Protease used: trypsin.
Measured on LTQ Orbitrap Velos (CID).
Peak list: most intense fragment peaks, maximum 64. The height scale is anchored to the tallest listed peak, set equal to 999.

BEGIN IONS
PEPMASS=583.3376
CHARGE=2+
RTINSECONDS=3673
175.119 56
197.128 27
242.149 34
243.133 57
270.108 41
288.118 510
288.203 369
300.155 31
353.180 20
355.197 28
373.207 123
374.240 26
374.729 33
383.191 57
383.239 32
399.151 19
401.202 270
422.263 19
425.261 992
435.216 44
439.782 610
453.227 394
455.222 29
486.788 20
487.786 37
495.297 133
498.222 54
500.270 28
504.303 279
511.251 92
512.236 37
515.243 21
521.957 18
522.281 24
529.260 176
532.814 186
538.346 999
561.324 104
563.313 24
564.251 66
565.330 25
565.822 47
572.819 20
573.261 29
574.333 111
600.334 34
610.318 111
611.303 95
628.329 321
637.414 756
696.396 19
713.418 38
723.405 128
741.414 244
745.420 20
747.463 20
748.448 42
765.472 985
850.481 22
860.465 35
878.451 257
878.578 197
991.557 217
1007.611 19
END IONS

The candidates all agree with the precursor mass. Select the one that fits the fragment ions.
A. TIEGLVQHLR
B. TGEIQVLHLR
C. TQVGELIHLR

Option B, TGEIQVLHLR. Ion matches (b and y): 9 for A, 16 for B and 9 for C.

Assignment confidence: 99%
Fragment assignments: 175.12: y1, 288.20: y2, 425.26: y3, 538.35: y4, 637.41: y5, 765.47: y6, 383.24: y6++, 439.78: y7++, 504.30: y8++, 532.81: y9++, 288.12: b3, 401.20: b4, 529.26: b5, 628.33: b6, 741.41: b7, 991.56: b9, 748.45: y6-NH3, 374.73: y6-NH3++, 495.30: y8-H2O++, 270.11: b3-H2O, 383.19: b4-H2O, 511.25: b5-H2O, 512.24: b5-NH3, 610.32: b6-H2O, 611.30: b6-NH3, 723.41: b7-H2O, 860.47: b8-H2O, 373.21: a4, 600.33: a6, 713.42: a7, 574.33: parent-H2O++, 242.15: int IQ, 243.13: int EI, 300.16: int GEI